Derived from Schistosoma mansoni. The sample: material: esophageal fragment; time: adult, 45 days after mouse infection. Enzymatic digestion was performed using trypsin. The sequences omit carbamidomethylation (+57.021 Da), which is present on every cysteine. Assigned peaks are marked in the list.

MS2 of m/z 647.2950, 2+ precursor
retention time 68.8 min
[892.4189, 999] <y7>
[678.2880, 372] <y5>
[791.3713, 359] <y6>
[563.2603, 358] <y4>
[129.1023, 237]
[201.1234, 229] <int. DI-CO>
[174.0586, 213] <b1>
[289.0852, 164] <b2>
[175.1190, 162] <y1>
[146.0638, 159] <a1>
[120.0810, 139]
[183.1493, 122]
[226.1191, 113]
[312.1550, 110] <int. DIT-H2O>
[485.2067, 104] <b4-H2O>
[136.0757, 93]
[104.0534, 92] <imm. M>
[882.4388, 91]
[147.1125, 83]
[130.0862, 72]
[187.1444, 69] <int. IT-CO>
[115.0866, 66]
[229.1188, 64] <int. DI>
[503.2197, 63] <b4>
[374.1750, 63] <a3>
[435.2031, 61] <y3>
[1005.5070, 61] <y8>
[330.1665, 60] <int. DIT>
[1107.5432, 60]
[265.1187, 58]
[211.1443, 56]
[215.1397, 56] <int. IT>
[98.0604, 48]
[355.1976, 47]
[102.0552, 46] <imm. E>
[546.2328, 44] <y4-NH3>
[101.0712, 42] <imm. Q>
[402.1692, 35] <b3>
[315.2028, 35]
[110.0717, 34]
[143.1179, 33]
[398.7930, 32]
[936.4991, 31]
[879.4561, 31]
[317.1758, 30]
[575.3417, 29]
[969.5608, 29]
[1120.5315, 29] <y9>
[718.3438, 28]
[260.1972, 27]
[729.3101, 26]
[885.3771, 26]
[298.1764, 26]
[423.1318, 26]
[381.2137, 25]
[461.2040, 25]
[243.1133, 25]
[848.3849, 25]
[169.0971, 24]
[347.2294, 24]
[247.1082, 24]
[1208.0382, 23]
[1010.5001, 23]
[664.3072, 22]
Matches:
  (ac)-MDITLDQMER | 99%
Chemical formula: C52H88N14O20S2
Bond coverage: 8 of 9
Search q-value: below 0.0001
Residues the ladder does not order: M8-E9